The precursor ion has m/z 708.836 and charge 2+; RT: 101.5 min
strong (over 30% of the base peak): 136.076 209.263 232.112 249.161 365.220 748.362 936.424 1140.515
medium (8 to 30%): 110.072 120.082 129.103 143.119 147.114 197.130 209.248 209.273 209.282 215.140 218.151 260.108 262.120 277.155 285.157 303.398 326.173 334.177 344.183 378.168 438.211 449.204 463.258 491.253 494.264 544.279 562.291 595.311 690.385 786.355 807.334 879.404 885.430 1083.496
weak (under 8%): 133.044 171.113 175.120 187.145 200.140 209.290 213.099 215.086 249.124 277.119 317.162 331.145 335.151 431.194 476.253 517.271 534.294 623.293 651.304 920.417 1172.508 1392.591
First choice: YLGFGMPSTSGSGR
Probability: 0.99
Also possible: n/a
PTMs: none | Elemental formula: C61H93N17O20S | Theoretical neutral mass: 1415.6503 Da | Cleavages seen: 7 of 13 | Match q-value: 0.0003 | From protein: Caseinolytic protease chaperone subunit, isoform C (ClpX, A0A0B4LID7) | Position in protein: 480-493 | Precursor neutral mass: 1415.657 Da | Residues whose order the peaks leave open: Y1-L2, S8-G13
Matched peaks:
immonium F 120.082
immonium Y 136.076
y1 175.120
a2 249.161
internal GFG 262.120
b2 277.155
b3 334.177
y7 651.304
y8 748.362
y9 879.404
y10 936.424
y11 1083.496
y12 1140.515

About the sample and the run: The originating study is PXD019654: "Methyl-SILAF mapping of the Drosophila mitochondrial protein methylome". Organism of origin: Drosophila melanogaster. Proteins were subjected to digestion with trypsin. These are HCD spectra.